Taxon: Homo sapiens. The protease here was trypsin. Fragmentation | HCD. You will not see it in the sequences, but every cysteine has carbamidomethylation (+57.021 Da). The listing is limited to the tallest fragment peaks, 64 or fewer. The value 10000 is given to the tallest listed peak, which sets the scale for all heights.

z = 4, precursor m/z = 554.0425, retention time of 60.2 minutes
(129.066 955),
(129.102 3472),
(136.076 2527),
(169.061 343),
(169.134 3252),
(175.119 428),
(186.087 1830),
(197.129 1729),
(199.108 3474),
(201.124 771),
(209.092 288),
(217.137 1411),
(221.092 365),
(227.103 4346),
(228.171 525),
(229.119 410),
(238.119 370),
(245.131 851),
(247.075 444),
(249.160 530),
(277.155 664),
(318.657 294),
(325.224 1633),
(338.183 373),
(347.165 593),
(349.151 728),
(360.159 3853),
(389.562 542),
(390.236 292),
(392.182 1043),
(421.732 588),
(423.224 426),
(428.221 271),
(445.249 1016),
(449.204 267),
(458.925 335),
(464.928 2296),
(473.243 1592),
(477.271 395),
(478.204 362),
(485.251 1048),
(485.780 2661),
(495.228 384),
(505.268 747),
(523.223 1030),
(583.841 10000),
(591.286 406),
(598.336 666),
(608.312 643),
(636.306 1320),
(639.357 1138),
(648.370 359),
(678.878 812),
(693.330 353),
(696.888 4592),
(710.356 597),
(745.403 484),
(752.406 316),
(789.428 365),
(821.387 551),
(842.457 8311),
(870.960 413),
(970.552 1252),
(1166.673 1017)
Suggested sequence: IMDLYGQPEPVKPFLFYR
ID confidence: confident
PTMs: none
Elemental formula: C107H157N23O26S
Calculated monoisotopic mass: 2212.1391 Da
Error: +0.8 ppm
Explained intensity: 88%
From protein: Interleukin-36 gamma (IL36G, Q9NZH8)
Location: 104-121
Taxon: Homo sapiens
Identified fragments: 175.119 (y1); 338.183 (y2); 485.251 (y3); 598.336 (y4); 745.403 (y5); 842.457 (y6); 421.732 (y6 2+); 970.552 (y7); 485.780 (y7 2+); 1166.673 (y9); 583.841 (y9 2+); 389.562 (y9 3+); 696.888 (y11 2+); 464.928 (y11 3+); 789.428 (y13 2+); 870.960 (y14 2+); 245.131 (b2); 360.159 (b3); 473.243 (b4); 636.306 (b5); 693.330 (b6); 821.387 (b7); 477.271 (y7-NH3 2+); 639.357 (y10-H2O 2+); 752.406 (y12-NH3 2+); 217.137 (a2); 445.249 (a4); 608.312 (a5); 169.134 (int PV-CO); 186.087 (int GQ); 197.129 (int PV); 199.108 (int PE-CO); 201.124 (int DL-CO); 209.092 (int PE-H2O); 221.092 (int YG); 227.103 (int PE); 228.171 (int VK); 229.119 (int DL); 247.075 (int MD); 249.160 (int LY-CO); 277.155 (int LY); 325.224 (int PVK); 349.151 (int YGQ); 392.182 (int DLY); 423.224 (int PEPV); 449.204 (int DLYG); 523.223 (int MDLY); 648.370 (int PEPVKP); 136.076 (imm Y)